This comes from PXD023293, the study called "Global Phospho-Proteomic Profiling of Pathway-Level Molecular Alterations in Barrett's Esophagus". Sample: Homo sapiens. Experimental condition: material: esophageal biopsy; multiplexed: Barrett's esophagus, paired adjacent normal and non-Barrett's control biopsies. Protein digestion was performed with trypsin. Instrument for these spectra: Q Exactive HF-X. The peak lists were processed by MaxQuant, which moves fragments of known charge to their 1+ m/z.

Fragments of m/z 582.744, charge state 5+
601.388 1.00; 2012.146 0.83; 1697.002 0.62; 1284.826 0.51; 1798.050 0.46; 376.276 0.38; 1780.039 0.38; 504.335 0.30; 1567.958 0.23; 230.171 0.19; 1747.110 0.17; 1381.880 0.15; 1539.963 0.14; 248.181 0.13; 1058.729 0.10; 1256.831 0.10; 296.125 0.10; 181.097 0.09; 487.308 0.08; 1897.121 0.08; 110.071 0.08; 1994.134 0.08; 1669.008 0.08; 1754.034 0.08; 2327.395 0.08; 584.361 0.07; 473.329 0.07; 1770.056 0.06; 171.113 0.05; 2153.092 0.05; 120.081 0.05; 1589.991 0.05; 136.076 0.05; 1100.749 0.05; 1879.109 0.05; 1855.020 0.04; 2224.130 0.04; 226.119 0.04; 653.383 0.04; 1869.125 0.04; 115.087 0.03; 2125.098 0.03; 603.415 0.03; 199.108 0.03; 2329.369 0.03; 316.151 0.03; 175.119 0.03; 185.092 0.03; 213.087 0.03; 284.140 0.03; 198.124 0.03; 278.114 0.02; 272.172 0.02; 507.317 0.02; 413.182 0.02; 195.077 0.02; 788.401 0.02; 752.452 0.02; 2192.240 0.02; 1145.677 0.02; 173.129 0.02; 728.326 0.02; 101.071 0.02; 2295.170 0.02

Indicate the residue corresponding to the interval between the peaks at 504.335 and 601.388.
The gap is 97.053, which matches proline (P), residue mass 97.053.

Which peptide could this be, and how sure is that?
[+229.1629]-K[+229.1629]K[+229.1629]NPEPWETVDPTVPQK[+229.1629], near certain

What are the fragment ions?
101.071 [Imm-Q]; 171.113 [internal PT-CO]; 181.097 [internal PT-H2O]; 185.092 [internal DP-CO]; 198.124 [internal PQ-CO]; 199.108 [internal PT]; 213.087 [internal DP]; 226.119 [internal PQ]; 230.171 [intact tag]; 284.140 [internal PW]; 316.151 [internal TVD]; 376.276 [y1]; 413.182 [internal EPW]; 487.308 [y2-NH3]; 504.335 [y2]; 584.361 [y3-NH3]; 601.388 [y3]; 728.326 [internal PWETVD]; 1058.729 [b3]; 1256.831 [a5]; 1284.826 [b5]; 1381.880 [b6]; 1539.963 [a7]; 1567.958 [b7]; 1669.008 [a8]; 1697.002 [b8]; 1770.056 [a9]; 1780.039 [b9-H2O]; 1798.050 [b9]; 1869.125 [a10]; 1879.109 [b10-H2O]; 1897.121 [b10]; 1994.134 [b11-H2O]; 2012.146 [b11]; 2192.240 [b13-H2O]

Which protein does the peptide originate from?
Normal mucosa of esophagus-specific gene 1 protein (NMES1, Q9C002), residues 45 to 61.

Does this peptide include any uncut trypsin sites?
Missed cleavages: 2; C-terminal to K1 and K2.